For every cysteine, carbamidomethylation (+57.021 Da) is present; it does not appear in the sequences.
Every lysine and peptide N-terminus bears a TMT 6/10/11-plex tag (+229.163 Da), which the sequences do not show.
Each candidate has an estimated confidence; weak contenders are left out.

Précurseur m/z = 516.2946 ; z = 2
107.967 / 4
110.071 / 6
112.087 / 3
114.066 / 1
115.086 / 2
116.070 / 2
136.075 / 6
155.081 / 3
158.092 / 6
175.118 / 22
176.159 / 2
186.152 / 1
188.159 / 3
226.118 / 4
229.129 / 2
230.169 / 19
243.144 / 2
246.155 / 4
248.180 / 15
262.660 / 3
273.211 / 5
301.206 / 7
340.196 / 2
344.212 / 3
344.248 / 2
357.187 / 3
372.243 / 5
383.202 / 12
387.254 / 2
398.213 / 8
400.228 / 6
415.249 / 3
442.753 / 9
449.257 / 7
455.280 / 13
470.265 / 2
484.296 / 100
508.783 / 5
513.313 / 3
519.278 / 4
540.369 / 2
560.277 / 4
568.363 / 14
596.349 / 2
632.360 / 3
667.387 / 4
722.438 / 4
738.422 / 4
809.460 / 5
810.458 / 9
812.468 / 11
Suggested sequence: AAM(ox)LPGAR
P(correct): 0.99
Modified residues: oxidation on M3
Calculated mass: 1030.5796 Da
Precursor mass error: -4.8 ppm
Share of listed intensity explained: 66%
Bond coverage: 6 of 7
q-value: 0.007
Fragment ions: imm R-NH3 112.087 | y1-NH3 158.092 | y1 175.118 | int PGA 226.118 | y2-NH3 229.129 | whole tag 230.169 | y2 246.155 | a1 273.211 | b1 301.206 | a2 344.248 | b2 372.243 | y4-NH3 383.202 | y4 400.228 | b3-CH4SO 455.280 | precursor-CH4SO++ 484.296 | y5 513.313 | b3 519.278 | b4-CH4SO 568.363 | y6-CH4SO 596.349 | b4 632.360 | y7-CH4SO 667.387 | b6-CH4SO 722.438

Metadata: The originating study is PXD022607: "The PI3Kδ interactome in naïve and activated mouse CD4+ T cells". The sample derives from Mus musculus. Sample conditions: material: CD4+ T cell blasts; extract: streptavidin affinity purification; mixed: p110δ-AviTag vs control pull-down, unstimulated vs TCR-stimulated. Peptides were produced with trypsin as the protease. MS2 spectra: HCD, acquired on Q Exactive Plus.